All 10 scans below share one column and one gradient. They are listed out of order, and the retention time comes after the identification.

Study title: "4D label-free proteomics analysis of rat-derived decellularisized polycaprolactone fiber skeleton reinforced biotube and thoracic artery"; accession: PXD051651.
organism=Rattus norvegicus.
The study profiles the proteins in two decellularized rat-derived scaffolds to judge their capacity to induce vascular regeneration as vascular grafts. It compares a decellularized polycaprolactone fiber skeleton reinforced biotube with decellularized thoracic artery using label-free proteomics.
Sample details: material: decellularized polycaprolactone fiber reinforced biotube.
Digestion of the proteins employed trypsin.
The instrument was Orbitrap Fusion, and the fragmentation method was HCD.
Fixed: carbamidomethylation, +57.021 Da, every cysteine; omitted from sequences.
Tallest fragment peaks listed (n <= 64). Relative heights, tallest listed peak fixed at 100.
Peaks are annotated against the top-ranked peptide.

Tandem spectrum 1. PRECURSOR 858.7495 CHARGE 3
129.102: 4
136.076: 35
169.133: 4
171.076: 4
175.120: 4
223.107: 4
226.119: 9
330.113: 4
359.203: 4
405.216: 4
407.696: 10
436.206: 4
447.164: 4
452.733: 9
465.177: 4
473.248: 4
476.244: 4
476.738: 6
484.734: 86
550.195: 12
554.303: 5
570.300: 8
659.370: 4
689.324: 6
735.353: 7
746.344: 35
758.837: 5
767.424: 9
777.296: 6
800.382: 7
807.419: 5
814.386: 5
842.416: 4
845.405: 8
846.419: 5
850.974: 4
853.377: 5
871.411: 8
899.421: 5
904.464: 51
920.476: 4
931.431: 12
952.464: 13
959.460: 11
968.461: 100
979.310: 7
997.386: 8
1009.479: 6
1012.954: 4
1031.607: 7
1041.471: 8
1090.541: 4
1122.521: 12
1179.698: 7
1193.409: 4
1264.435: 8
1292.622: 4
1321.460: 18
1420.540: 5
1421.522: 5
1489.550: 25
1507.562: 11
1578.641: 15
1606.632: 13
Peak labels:
mz,ion
746.344,y7
136.076,immonium Y
1122.521,y10
959.460,y9
1041.471,y19-17^2
845.405,y8
735.353,b6
689.324,y6
814.386,b7-18
175.120,y1
405.216,b3
473.248,y4
359.203,y3
476.244,b4
1292.622,y12
Possible peptides: {"LYQAMQPVYTSGIYNVGSENPSR": "99%"}
tR = 67.8 min

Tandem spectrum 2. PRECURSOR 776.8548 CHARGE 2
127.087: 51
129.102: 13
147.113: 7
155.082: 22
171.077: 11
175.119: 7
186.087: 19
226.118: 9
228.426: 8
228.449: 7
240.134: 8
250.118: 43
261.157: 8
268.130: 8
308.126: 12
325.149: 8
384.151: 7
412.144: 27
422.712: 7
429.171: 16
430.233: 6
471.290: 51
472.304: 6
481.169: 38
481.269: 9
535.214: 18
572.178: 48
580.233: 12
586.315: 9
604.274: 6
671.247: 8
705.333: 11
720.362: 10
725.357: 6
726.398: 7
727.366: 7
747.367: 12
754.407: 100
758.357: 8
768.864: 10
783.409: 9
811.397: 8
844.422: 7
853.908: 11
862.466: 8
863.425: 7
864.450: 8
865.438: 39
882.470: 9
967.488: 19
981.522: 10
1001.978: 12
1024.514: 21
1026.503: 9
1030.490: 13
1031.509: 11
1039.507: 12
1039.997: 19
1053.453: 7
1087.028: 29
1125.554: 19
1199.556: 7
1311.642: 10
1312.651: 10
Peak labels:
mz,ion
754.407,y7
471.290,y4
572.178,b5
865.438,y8-17
412.144,b4
129.102,y1-18
981.522,y9
586.315,y5
882.470,y8
864.450,y8-18
671.247,b6
261.157,y2
147.113,y1
384.151,a4
Possible peptides: {"[Gln->pyro-Glu]-QDANCVQPADPLNK": "99%"}
tR = 39.3 min

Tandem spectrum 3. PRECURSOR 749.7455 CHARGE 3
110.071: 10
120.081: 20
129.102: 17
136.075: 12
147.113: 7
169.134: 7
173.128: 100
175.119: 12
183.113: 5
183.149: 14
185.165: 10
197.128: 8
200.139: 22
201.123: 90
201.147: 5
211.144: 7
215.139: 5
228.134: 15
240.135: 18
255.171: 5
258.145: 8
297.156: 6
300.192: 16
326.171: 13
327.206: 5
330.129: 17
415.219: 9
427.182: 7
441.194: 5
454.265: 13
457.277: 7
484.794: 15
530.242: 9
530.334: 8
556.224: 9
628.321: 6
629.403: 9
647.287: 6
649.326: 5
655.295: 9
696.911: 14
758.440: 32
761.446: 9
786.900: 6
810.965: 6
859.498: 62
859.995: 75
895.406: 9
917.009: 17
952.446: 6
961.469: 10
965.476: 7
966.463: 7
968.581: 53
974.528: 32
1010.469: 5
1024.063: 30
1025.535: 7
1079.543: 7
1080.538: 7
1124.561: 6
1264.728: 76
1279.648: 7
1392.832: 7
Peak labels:
mz,ion
173.128,a2
201.123,b2
1264.728,y11
859.995,y15^2 isotope
859.498,y15^2
968.581,y8
758.440,y6
974.528,y17^2
1024.063,y18^2
240.135,internal EK-18
330.129,internal VDD
917.009,y16^2
300.192,b3
484.794,y8^2
696.911,y12^2
183.149,internal PI-28
326.171,internal PVE
454.265,internal PVEK
175.119,y1
629.403,y5
761.446,y13^2
530.242,b5
415.219,b4
530.334,y4
197.128,internal PV
258.145,internal EK
169.134,internal PV-28
1279.648,b12
1080.538,b10
211.144,internal PI
1392.832,y12
966.463,b9-17
965.476,b9-18
427.182,internal VDDP
810.965,y14^2
297.156,internal PAQ
183.113,b2-18
Possible peptides: {"SLVDDPVEKPAQPIEVLLER": "99%"}
tR = 80.2 min

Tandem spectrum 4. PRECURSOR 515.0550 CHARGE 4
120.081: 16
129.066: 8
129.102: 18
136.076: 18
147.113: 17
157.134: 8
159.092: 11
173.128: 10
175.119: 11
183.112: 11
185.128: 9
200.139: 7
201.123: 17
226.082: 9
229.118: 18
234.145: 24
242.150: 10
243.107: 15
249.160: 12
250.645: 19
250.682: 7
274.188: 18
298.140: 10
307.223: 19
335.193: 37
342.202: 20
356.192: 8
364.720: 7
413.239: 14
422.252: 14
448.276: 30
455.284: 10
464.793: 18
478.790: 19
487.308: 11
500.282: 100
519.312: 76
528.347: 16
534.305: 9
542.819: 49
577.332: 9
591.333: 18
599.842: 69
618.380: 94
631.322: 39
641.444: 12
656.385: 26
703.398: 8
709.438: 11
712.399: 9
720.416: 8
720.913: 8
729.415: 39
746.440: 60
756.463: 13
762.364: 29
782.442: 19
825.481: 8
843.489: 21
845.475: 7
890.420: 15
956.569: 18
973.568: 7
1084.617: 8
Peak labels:
mz,ion
618.380,y6
519.312,y5
599.842,b11^2
746.440,y7
542.819,b10^2
729.415,y7-17
335.193,y3
448.276,y4
656.385,b12^2
234.145,y2
843.489,b8
478.790,b9^2
956.569,b9
129.102,b2^2
591.333,b11-17^2
201.123,internal SI
147.113,y1
528.347,b5
243.107,internal QN
413.239,b8-18^2
422.252,b8^2
756.463,b7
183.112,internal SI-18
159.092,y3-18^2
173.128,internal SI-28
242.150,internal IQ
185.128,internal AL
534.305,b10-17^2
157.134,internal AL-28
720.913,b13^2 isotope
720.416,b13^2
356.192,internal IQN
825.481,b8-18
973.568,y9
364.720,y7-18^2
Possible peptides: {"KKSALLDSIQNLQVALTSK": "99%"}
Probable co-eluting peptide: LDLIAQQMMPEVR/3 at m/z 515.27, with y1 175.119, b2 229.118, y2 274.188, b3 342.202, b4 455.284, y4 500.282, y5 631.322, y6 762.364, b7 782.442, y7 890.420
tR = 77.1 min

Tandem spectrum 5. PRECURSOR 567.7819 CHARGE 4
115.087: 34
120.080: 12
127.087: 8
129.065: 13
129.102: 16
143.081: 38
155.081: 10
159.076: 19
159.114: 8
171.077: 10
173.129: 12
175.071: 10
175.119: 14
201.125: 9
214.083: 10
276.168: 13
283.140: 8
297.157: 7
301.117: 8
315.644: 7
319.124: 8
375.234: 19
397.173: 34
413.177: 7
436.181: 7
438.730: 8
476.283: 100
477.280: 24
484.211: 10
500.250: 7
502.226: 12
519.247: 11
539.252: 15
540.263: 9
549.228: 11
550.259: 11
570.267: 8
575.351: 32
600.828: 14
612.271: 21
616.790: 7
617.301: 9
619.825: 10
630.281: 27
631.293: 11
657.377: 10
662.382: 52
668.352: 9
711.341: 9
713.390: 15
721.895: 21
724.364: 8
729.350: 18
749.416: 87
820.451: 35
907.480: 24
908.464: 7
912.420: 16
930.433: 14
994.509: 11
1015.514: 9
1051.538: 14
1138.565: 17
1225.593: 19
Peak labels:
mz,ion
476.283,y4
749.416,y7
662.382,y6
143.081,b2
820.451,y8
115.087,a2
575.351,y5
630.281,b8
907.480,y9
612.271,b8-18
1225.593,y13
159.076,internal AS
375.234,y3
729.350,b9
1138.565,y12
912.420,b12-18
930.433,b12
1051.538,y11
175.119,y1
276.168,y2
129.065,internal GA
173.129,internal SI-28
502.226,b7
994.509,y10
484.211,b7-18
175.071,internal SS
711.341,b9-18
201.125,internal SI
319.124,internal SSGS
413.177,b6-18
Possible peptides: {"AASGSGAQVGGSISSGSSASSVTVTR": "99%"}
tR = 28.5 min

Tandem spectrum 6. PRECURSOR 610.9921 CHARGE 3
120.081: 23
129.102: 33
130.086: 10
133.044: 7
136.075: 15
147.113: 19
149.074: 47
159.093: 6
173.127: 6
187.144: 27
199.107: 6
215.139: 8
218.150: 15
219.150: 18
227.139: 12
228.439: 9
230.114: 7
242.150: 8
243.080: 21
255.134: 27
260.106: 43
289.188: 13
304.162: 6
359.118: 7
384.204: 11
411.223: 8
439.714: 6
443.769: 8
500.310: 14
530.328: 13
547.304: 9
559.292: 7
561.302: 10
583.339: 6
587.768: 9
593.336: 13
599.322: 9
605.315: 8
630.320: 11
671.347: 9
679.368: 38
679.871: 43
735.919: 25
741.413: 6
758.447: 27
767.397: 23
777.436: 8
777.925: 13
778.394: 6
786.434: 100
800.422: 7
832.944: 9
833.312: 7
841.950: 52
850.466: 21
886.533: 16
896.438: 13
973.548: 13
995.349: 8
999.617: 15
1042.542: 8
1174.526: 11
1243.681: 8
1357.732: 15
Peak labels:
mz,ion
786.434,y14^2
841.950,y15-17^2
679.871,y12^2 isotope
260.106,b2
679.368,y12^2
129.102,y1-18
758.447,y7
187.144,internal TI-28
735.919,y13^2
243.080,b2-17
850.466,y15^2
147.113,y1
886.533,y8
218.150,y2
1357.732,y12
999.617,y9
500.310,y9^2
777.925,y14-17^2
289.188,y3
530.328,y5
130.086,y1-17
242.150,internal LQ
443.769,y8^2
215.139,internal TI
1243.681,y11
605.315,parent-17^3
777.436,y14-18^2
359.118,internal NED
230.114,internal QT
741.413,y7-17
Possible peptides: {"MQTINEDLKDILQAAK": "99%"}
tR = 78.4 min

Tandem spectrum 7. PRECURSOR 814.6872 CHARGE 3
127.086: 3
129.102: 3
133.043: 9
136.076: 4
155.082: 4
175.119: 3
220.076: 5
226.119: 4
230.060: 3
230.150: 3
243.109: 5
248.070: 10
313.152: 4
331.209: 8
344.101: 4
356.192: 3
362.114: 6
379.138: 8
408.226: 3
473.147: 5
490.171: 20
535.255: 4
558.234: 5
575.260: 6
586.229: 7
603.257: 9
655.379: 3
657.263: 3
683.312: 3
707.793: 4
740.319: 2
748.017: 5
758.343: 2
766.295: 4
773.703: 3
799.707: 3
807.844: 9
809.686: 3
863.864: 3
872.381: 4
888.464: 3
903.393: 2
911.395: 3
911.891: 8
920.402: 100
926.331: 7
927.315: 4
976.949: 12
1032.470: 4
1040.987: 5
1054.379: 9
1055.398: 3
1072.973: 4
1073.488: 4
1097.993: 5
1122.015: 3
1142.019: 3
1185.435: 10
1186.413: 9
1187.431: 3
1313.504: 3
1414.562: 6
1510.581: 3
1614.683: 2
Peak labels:
mz,ion
920.402,y15^2
490.171,b4
976.949,y16^2
1185.435,y9
248.070,b2
133.043,a1
603.257,b5
1054.379,y8
807.844,y13^2
331.209,y3
911.891,y15-17^2
586.229,b5-17
926.331,y7
1414.562,y11
575.260,a5
362.114,b3
243.109,internal NQ
473.147,b4-17
220.076,a2
1097.993,y18^2
1040.987,y17^2
226.119,internal PQ
313.152,internal PQS
707.793,y11^2
344.101,b3-18
766.295,y6
1032.470,y17-17^2
1313.504,y10
356.192,internal NQL
911.395,y15-18^2
657.263,y10^2
175.119,y1
230.150,internal TK
230.060,b2-18
655.379,internal PQSITK
1614.683,y13
Possible peptides: {"CSNQLPQSITKMQCCCDVGR": "99%"}
tR = 38.9 min

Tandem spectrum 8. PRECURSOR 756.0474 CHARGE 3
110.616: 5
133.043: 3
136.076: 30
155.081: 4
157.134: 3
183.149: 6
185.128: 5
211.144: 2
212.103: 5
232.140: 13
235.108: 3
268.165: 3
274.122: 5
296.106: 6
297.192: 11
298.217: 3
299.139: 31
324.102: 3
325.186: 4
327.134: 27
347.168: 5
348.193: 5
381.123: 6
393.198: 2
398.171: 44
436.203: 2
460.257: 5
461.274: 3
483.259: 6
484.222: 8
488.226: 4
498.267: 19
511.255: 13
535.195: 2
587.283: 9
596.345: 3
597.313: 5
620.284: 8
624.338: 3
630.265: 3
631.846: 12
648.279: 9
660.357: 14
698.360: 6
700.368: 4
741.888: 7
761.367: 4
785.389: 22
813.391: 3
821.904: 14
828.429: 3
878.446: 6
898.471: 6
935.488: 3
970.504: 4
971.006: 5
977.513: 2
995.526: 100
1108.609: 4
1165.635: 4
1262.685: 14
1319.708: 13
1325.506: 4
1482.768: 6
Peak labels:
mz,ion
995.526,y9
398.171,b3
299.139,a2
136.076,immonium Y
327.134,b2
785.389,y7
498.267,y9^2
660.357,y13^2
821.904,y15^2
1262.685,y12
232.140,y2
1319.708,y13
511.255,b4
631.846,y12^2
484.222,y4
741.888,y14^2
483.259,a4
296.106,internal CY-28
878.446,y16^2
698.360,y6
898.471,y8
381.123,internal CYG
183.149,internal LP-28
1482.768,y14
971.006,y18^2 isotope
348.193,internal YAL
212.103,internal GPG
597.313,y5
347.168,y3
274.122,internal IC
185.128,internal AL
325.186,internal GPGL
155.081,internal GP
970.504,y18^2
1108.609,y10
1165.635,y11
461.274,internal YALI
133.043,immonium C(cam)
235.108,internal YA
268.165,internal PGL
324.102,internal CY
813.391,y15-17^2
624.338,b5
157.134,internal AL-28
596.345,a5
977.513,y9-18
393.198,y7^2
211.144,internal LP
Possible peptides: {"YYALICYGPGLPISTLHDGR": "99%"}
tR = 80.7 min

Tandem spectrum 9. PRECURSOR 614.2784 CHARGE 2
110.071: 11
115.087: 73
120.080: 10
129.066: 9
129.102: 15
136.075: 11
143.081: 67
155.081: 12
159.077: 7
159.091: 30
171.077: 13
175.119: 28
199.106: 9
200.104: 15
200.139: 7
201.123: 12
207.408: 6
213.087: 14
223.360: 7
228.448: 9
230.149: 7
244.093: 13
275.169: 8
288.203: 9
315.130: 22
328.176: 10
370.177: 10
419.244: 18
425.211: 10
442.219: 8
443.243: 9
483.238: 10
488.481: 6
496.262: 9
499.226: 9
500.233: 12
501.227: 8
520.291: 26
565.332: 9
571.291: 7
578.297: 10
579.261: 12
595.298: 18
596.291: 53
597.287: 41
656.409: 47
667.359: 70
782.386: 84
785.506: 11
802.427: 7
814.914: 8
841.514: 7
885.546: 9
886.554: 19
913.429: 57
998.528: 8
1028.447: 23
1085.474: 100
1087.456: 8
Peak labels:
mz,ion
1085.474,y9
782.386,y6
115.087,a2
667.359,y5
143.081,b2
913.429,y7
175.119,y1
520.291,y4
1028.447,y8
315.130,b4
419.244,y3
200.104,b3
244.093,internal AGD
120.080,immonium F
288.203,y2
129.066,internal AG
Possible peptides: {"AAGDMDFTMIR": "99%"}
tR = 57.4 min

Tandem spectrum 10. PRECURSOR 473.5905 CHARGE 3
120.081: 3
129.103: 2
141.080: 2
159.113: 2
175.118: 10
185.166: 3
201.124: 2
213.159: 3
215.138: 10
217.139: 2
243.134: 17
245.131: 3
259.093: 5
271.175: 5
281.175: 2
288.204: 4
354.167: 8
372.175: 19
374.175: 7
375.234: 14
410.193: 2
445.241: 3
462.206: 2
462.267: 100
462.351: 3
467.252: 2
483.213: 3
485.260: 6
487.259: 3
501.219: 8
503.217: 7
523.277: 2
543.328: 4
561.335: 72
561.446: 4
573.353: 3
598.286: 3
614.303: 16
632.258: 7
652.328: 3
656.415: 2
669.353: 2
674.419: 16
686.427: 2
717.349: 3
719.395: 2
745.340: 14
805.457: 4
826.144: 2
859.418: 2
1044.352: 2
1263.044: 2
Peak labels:
mz,ion
462.267,y4
561.335,y5
372.175,b3
243.134,b2
674.419,y6
614.303,b5
375.234,y3
745.340,b6
215.138,a2
175.118,y1
354.167,b3-18
501.219,internal EELE
503.217,internal ELEM
374.175,internal LEM
485.260,b4
259.093,internal EE
271.175,y2-17
543.328,y5-18
805.457,y7
288.204,y2
185.166,internal LV-28
245.131,internal ML
487.259,internal LEML
445.241,y4-17
717.349,a6
213.159,internal LV
281.175,y5^2
201.124,internal SL
656.415,y6-18
467.252,b4-18
Possible peptides: {"LEELEMLVSSLR": "99%"}
tR = 86.3 min